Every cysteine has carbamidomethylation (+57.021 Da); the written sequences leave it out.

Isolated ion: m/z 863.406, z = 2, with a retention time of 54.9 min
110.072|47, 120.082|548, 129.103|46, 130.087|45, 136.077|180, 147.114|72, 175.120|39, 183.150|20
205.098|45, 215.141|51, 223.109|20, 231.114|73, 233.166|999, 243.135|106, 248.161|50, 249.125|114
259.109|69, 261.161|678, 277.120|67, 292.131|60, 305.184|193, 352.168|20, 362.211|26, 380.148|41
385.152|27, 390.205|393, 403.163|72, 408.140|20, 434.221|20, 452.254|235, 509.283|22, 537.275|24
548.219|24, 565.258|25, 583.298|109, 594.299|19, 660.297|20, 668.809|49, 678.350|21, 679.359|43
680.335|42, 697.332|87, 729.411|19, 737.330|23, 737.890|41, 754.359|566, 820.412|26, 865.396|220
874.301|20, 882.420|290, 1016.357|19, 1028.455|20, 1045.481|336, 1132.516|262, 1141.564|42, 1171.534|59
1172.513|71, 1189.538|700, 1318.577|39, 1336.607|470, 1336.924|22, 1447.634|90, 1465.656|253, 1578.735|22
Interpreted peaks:
  147.11 y1+ +K
  248.16 y2+ +T
  305.18 y3+ +G
  452.25 y4+ +F
  583.30 y5+ +M
  697.33 y6+ +N
  754.36 y7+ +G
  882.42 y8+ +Q
  1045.48 y9+ +Y
  1132.52 y10+ +S
  1189.54 y11+ +G
  1336.61 y12+ +F
  668.81 y12++
  1465.66 y13+ +E
  1578.74 y14+ +L
  261.16 b2+ +FL
  390.21 b3+ +E
  537.28 b4+ +F
  594.30 b5+ +G
  129.10 y1-H2O+
  130.09 y1-NH3+
  737.33 y7-NH3+
  865.40 y8-NH3+
  1028.46 y9-NH3+
  1171.53 y11-H2O+
  1172.51 y11-NH3+
  660.30 y12-NH3++
  1447.63 y13-H2O+
  233.17 a2+
  362.21 a3+
  509.28 a4+
  205.10 FG internal
  215.14 LE-CO internal
  243.14 LE internal
  249.13 EF-CO internal
  259.11 EF-H2O internal
  277.12 EF internal
  292.13 YQ internal
  120.08 imm. F
  136.08 imm. Y
Peptide call: FLEFGSYQGNMFGTK [firm, 99%]
Formula: C80H112N18O23S; Calculated mass: 1724.7868 Da; Backbone bonds with an ion: 14 of 14; Taxon: Homo sapiens; Neutral mass: 1724.797 Da; Residues the ladder does not order: none

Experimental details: Material from Homo sapiens was analysed. Ions fragmented via HCD.